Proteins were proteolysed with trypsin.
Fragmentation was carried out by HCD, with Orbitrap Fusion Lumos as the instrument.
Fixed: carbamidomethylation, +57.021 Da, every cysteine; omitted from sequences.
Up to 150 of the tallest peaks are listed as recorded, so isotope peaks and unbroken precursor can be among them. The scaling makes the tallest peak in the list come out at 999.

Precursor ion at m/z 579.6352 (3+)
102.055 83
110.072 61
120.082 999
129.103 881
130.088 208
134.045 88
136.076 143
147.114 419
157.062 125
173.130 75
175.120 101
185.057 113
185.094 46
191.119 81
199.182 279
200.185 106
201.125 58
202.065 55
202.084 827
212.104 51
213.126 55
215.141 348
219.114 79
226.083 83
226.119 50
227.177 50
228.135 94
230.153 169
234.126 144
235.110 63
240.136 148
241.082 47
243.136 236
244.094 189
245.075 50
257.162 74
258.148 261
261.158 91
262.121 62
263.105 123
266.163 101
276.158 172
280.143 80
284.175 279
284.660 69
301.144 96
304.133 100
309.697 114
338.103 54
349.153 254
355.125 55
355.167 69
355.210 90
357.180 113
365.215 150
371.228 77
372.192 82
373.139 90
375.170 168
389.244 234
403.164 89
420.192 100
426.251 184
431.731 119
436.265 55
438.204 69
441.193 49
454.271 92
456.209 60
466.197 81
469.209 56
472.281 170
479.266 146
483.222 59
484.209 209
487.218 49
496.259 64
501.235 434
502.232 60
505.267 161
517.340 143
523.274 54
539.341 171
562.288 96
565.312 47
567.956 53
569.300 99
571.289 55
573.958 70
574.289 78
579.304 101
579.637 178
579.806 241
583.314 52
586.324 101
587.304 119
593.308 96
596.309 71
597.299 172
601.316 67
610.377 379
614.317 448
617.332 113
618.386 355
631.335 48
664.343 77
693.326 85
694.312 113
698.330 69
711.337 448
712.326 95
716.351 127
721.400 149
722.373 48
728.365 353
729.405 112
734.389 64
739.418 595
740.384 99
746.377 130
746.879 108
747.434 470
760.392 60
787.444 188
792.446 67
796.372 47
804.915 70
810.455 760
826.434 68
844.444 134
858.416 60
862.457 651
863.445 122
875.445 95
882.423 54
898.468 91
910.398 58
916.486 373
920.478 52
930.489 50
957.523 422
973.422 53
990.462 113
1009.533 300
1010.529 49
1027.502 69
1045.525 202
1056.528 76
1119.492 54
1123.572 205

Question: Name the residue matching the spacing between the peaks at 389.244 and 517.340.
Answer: Observed 128.096, residue mass 128.095, matched to lysine (K).

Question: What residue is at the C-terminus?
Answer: Lysine, symbol K.

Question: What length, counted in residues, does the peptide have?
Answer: Length: 14 residues.

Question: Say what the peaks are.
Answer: y1 147.114, y2 276.158, y3 389.244, y4 517.340, y5 618.386, y5^2 309.697, y6 747.434, y7 862.457, y7^2 431.731, y8 1009.533, y8^2 505.267, y9 1123.572, y9^2 562.288, y12^2 740.384, b2 258.148, b3 372.192, b4 501.235, b5 614.317, b6 728.365, b7 875.445, b8 990.462, b9 1119.492, y1-H2O 129.103, y1-NH3 130.088, y3-H2O 371.228, y6-H2O^2 365.215, y7-H2O 844.444, y8-H2O^2 496.259, b2-H2O 240.136, b3-NH3 355.167, b4-H2O 483.222, b4-NH3 484.209, b5-H2O 596.309, b5-NH3 597.299, b6-NH3 711.337, b7-NH3 858.416, b8-NH3 973.422, b8-NH3^2 487.218, b12-H2O^2 722.373, a2 230.153, a5 586.324, p-NH3^3 573.958, p^3 579.637, EL-CO internal 215.141, EN-H2O internal 226.083, LN internal 228.135, NF-CO internal 234.126, FD-CO internal 235.110, EL internal 243.136, EN internal 244.094, NF internal 262.121, FD internal 263.105, ENE-H2O internal 355.125, NEL internal 357.180, ENE internal 373.139, ETKL internal 472.281, E immonium 102.055, F immonium 120.082, p-NH3^3 13C 574.289, y8 13C 1010.529

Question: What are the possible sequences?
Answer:
#1 KENELNFDETKLEK: 0.99

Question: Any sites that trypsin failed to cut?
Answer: The chain stayed uncut after K1 and K11, which makes 2.